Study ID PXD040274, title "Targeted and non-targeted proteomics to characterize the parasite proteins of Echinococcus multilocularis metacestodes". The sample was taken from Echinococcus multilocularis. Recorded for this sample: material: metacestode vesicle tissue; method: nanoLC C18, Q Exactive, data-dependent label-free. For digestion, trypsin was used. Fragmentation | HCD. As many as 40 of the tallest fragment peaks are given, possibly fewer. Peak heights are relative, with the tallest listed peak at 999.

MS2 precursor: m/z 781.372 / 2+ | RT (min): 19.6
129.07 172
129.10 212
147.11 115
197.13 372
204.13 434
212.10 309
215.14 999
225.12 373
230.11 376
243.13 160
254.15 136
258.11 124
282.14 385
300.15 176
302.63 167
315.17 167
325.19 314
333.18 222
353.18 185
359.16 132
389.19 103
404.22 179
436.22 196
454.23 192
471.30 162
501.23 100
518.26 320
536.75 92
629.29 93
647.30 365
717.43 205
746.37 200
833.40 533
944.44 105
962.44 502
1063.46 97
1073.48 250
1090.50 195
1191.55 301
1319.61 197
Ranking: {"EIGATQESVENAEGK": "99%"}
Mods: none; Calculated mass: 1560.7267 Da; Backbone bonds with an ion: 13 of 14; Protein: Expressed conserved protein (EmuJ_001101300, A0A068YMG2); Position in protein: 489-503; Protein's organism: Echinococcus multilocularis; Residues whose order the peaks leave open: E1-I2
Fragment annotation: 129.07 is internal GA, 129.10 is y1-H2O, 147.11 is y1, 204.13 is y2, 212.10 is internal TQ-H2O, 215.14 is a2, 225.12 is b2-H2O, 230.11 is internal TQ, 243.13 is b2, 258.11 is internal QE, 282.14 is b3-H2O, 300.15 is b3, 315.17 is y3-H2O, 333.18 is y3, 353.18 is b4-H2O, 359.16 is internal TQE, 404.22 is y4, 454.23 is b5-H2O, 501.23 is y5-NH3, 518.26 is y5, 536.75 is y10-H2O 2+, 629.29 is y6-H2O, 647.30 is y6, 746.37 is y7, 833.40 is y8, 944.44 is y9-H2O, 962.44 is y9, 1073.48 is y10-NH3, 1090.50 is y10, 1191.55 is y11, 1319.61 is y13